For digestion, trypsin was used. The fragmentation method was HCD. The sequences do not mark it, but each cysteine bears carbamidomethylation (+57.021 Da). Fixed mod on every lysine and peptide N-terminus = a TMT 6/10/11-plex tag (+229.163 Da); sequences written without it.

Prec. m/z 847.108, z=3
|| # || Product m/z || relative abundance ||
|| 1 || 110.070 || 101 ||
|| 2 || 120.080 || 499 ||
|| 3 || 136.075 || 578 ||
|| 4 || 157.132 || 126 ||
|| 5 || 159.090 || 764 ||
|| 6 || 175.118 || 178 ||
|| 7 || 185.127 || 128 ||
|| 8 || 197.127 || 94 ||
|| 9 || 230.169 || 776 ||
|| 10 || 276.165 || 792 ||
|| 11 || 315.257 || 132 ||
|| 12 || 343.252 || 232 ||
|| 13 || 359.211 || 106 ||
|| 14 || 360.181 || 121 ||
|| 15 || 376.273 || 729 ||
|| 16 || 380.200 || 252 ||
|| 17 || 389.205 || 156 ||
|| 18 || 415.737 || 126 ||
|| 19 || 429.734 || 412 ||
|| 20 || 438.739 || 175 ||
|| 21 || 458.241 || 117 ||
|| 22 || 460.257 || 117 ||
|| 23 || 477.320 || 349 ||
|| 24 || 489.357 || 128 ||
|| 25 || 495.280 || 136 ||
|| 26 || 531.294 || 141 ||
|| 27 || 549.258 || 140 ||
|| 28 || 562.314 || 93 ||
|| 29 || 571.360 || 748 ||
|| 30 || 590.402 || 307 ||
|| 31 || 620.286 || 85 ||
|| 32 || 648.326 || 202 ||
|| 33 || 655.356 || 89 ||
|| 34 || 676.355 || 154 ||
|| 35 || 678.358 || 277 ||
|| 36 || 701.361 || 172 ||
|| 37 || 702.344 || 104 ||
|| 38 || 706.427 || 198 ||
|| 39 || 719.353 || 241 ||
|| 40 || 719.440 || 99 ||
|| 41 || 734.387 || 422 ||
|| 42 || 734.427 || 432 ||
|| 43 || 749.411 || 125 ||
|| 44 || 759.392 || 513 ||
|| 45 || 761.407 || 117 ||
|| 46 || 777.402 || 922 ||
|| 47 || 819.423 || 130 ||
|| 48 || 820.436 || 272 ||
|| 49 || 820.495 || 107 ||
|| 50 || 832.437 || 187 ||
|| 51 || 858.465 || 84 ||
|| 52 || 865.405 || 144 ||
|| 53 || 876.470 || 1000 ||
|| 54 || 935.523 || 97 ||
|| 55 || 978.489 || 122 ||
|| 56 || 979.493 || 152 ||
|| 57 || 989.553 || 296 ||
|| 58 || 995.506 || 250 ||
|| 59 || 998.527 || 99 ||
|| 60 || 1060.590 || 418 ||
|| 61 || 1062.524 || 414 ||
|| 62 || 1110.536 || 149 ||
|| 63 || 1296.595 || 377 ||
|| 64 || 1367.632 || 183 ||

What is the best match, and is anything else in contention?
EM[+15.9949]NVLTEWLAATDTELTK
Assignment confidence: 0.99
Also possible: none in contention

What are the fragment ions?
159.09 -> imm W, 230.17 -> whole tag, 359.21 -> b1, 376.27 -> y1, 477.32 -> y2, 590.40 -> y3, 620.29 -> b3, 655.36 -> b4-CH4SO, 719.35 -> b4, 719.44 -> y4, 820.50 -> y5, 832.44 -> b5, 935.52 -> y6, 998.53 -> b7-CH4SO, 1062.52 -> b7

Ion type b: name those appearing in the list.
b1, b3, b4, b5 and b7.

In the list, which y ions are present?
y1, y2, y3, y4, y5 and y6.